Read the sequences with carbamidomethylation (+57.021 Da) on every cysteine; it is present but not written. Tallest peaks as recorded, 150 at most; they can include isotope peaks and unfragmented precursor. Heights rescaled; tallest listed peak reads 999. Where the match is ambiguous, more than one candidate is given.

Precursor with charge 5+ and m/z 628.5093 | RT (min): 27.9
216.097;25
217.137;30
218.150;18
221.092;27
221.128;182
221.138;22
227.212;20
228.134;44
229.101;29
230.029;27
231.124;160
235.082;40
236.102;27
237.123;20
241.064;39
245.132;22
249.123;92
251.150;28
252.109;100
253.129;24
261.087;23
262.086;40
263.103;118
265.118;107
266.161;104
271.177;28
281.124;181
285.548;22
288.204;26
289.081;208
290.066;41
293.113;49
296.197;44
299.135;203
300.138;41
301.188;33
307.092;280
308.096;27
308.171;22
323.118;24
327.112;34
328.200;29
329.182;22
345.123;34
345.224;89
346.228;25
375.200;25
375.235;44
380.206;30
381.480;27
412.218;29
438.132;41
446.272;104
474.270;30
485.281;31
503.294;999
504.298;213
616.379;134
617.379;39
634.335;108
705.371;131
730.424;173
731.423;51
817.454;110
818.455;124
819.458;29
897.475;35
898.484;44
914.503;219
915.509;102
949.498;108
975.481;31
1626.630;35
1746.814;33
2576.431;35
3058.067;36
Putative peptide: KHNHGFMWNEHLGYVLTCPSNLGTGLR
Chance of being right: 0.90
Mods: only the fixed ones
Formula: C139H208N42O38S2
Monoisotopic mass: 3137.5076 Da
Precursor error: +0.8 ppm
Precursor neutral mass: 3137.510 Da
Order taken from the database: K1-H2, H4-C18, L26-R27
Peak labels: 288.20 y2; 345.22 y3; 446.27 y4; 503.29 y5; 616.38 y6; 730.42 y7; 817.45 y8; 914.50 y9; 266.16 b2; 380.21 b3; 271.18 y2-NH3; 328.20 y3-NH3; 485.28 y5-H2O; 897.48 y9-NH3; 216.10 internal GTG; 281.12 internal PSN-H2O; 299.14 internal PSN; 308.17 internal HLG; 327.11 internal CPS-H2O; 329.18 internal LGTG; 345.12 internal CPS; 412.22 internal PSNL; 300.14 internal PSN isotope; 346.23 y3 isotope; 504.30 y5 isotope; 617.38 y6 isotope; 731.42 y7 isotope; 915.51 y9 isotope

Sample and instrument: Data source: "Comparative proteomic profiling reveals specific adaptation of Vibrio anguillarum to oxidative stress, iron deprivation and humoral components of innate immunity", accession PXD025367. Digestion: trypsin. The spectra come from Q Exactive, and fragmentation was by HCD.